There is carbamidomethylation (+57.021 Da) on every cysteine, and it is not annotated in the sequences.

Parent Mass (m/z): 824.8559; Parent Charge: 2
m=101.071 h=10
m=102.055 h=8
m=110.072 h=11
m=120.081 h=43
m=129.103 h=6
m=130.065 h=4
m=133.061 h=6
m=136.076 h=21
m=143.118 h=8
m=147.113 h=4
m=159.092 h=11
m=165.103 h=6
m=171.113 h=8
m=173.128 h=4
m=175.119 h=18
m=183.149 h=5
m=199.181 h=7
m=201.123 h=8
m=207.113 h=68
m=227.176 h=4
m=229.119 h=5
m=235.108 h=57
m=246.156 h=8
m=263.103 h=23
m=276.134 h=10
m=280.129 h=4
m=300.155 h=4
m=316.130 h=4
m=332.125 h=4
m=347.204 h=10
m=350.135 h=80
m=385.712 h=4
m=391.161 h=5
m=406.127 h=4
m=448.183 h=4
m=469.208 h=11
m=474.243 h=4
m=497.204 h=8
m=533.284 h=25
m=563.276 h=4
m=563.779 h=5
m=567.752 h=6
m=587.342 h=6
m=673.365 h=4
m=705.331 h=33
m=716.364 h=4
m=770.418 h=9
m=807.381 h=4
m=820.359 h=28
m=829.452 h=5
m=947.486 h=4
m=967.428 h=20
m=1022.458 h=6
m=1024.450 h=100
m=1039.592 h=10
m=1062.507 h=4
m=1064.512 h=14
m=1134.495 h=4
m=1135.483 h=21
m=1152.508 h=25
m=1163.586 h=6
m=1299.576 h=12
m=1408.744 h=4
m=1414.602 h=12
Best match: SFDFQGFN[+0.9840]GDWTAR
Estimated confidence: high, 99%
Modified residues: deamidation on N8
Chemical formula: C75H97N19O24
Source protein: Ammonium transporter Rh type C (RHCG, Q9UBD6)
Protein's organism: Homo sapiens
Precursor neutral mass: 1647.697 Da
Annotated peaks:
m=101.071 h=10 Imm-Q
m=102.055 h=8 none
m=110.072 h=11 none
m=120.081 h=43 Imm-F
m=129.103 h=6 none
m=130.065 h=4 none
m=133.061 h=6 none
m=136.076 h=21 none
m=143.118 h=8 none
m=147.113 h=4 none
m=159.092 h=11 Imm-W
m=165.103 h=6 none
m=171.113 h=8 none
m=173.128 h=4 none
m=175.119 h=18 y1+
m=183.149 h=5 none
m=199.181 h=7 none
m=201.123 h=8 none
m=207.113 h=68 a2+
m=227.176 h=4 none
m=229.119 h=5 none
m=235.108 h=57 b2+
m=246.156 h=8 y2+
m=263.103 h=23 int(FD)
m=276.134 h=10 int(FQ)
m=280.129 h=4 none
m=300.155 h=4 none
m=316.130 h=4 none
m=332.125 h=4 b3-H2O+
m=347.204 h=10 y3+
m=350.135 h=80 b3+
m=385.712 h=4 none
m=391.161 h=5 int(DFQ)
m=406.127 h=4 none
m=448.183 h=4 int(DFQG)
m=469.208 h=11 a4+
m=474.243 h=4 none
m=497.204 h=8 b4+
m=533.284 h=25 y4+
m=563.276 h=4 none
m=563.779 h=5 none
m=567.752 h=6 y10-H2O++
m=587.342 h=6 none
m=673.365 h=4 none
m=705.331 h=33 y6+
m=716.364 h=4 none
m=770.418 h=9 none
m=807.381 h=4 none
m=820.359 h=28 y7+
m=829.452 h=5 none
m=947.486 h=4 none
m=967.428 h=20 y8+
m=1022.458 h=6 none
m=1024.450 h=100 y9+
m=1039.592 h=10 none
m=1062.507 h=4 none
m=1064.512 h=14 none
m=1134.495 h=4 y10-H2O+
m=1135.483 h=21 y10-NH3+
m=1152.508 h=25 y10+
m=1163.586 h=6 none
m=1299.576 h=12 y11+
m=1408.744 h=4 none
m=1414.602 h=12 y12+

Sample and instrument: The sample derives from Homo sapiens. Conditions of this sample: material: saliva; clinical group: healthy; fraction: 7. The fragmentation method was HCD.